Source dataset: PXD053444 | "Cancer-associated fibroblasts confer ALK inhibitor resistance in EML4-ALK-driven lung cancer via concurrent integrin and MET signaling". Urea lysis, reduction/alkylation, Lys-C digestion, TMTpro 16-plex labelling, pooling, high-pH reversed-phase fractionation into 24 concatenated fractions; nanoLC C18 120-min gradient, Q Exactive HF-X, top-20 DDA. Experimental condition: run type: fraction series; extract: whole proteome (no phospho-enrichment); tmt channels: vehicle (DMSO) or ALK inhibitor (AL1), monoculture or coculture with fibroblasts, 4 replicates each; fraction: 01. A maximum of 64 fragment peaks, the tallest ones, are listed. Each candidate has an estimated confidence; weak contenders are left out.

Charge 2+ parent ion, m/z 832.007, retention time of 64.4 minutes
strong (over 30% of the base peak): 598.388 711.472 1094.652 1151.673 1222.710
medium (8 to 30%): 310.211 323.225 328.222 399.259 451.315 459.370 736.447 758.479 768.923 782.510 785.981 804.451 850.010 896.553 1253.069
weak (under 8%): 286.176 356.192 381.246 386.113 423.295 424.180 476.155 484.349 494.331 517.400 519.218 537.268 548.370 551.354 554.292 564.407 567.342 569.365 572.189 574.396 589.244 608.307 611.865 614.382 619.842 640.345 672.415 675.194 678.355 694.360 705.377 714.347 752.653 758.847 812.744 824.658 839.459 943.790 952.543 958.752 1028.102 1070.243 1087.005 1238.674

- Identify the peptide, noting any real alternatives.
  IITLAGPTNAIFK[TMTpro] (secure)

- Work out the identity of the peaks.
  286.176: TLA internal
310.211: b3-H2O
328.222: b3
399.259: ITLA internal
423.295: b4-H2O
451.315: y1
494.331: b5-H2O
551.354: b6-H2O
569.365: b6
598.388: y2
611.865: y9++
711.472: y3
782.510: y4
896.553: y5
952.543: b10
1094.652: y7
1151.673: y8
1222.710: y9

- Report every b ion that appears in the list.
  b3, b6 and b10.

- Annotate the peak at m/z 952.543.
  m/z 952.543 is labelled b10, which refers to the first 10 residues (IITLAGPTNA), charge 1+.